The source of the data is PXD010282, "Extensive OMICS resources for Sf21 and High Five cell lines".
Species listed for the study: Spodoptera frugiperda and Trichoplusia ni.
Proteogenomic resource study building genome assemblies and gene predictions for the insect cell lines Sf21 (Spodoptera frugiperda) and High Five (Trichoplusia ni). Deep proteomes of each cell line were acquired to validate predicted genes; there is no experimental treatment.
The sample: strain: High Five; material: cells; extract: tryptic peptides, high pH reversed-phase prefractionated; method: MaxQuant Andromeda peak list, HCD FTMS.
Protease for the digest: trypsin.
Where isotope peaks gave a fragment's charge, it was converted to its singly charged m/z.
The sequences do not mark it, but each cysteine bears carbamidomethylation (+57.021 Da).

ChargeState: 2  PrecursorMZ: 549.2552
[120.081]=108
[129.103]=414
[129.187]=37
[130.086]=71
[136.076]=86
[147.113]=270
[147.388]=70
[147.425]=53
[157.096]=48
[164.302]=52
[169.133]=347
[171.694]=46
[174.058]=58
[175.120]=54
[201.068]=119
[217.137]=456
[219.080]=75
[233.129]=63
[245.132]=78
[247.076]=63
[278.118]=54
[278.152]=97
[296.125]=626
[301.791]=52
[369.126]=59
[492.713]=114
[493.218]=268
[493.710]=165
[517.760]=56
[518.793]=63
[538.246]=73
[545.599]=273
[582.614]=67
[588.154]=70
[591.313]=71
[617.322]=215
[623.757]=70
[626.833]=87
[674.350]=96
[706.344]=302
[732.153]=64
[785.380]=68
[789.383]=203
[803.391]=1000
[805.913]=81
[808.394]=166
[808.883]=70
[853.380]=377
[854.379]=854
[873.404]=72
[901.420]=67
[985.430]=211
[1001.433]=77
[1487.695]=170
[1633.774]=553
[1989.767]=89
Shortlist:
1. LMM(ox)DAEIMK	confident
Molecular formula: C45H80N10O15S3
Theoretical neutral mass: 1096.4967 Da
Precursor error: -0.8 ppm
Explained intensity: 26%
Bonds covered: 6 of 8
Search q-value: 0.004
Peak labels:
[120.081]=108 none
[129.103]=414 y1-H2O
[129.187]=37 none
[130.086]=71 y1-NH3
[136.076]=86 none
[147.113]=270 y1
[147.388]=70 none
[147.425]=53 none
[157.096]=48 none
[164.302]=52 none
[169.133]=347 none
[171.694]=46 none
[174.058]=58 none
[175.120]=54 none
[201.068]=119 none
[217.137]=456 a2
[219.080]=75 none
[233.129]=63 none
[245.132]=78 b2
[247.076]=63 none
[278.118]=54 none
[278.152]=97 y2
[296.125]=626 none
[301.791]=52 none
[369.126]=59 none
[492.713]=114 y8++
[493.218]=268 none
[493.710]=165 none
[517.760]=56 none
[518.793]=63 none
[538.246]=73 none
[545.599]=273 none
[582.614]=67 none
[588.154]=70 none
[591.313]=71 y5
[617.322]=215 none
[623.757]=70 none
[626.833]=87 none
[674.350]=96 none
[706.344]=302 y6
[732.153]=64 none
[785.380]=68 none
[789.383]=203 y7-CH4SO
[803.391]=1000 none
[805.913]=81 none
[808.394]=166 none
[808.883]=70 none
[853.380]=377 y7
[854.379]=854 none
[873.404]=72 none
[901.420]=67 none
[985.430]=211 none
[1001.433]=77 none
[1487.695]=170 none
[1633.774]=553 none
[1989.767]=89 none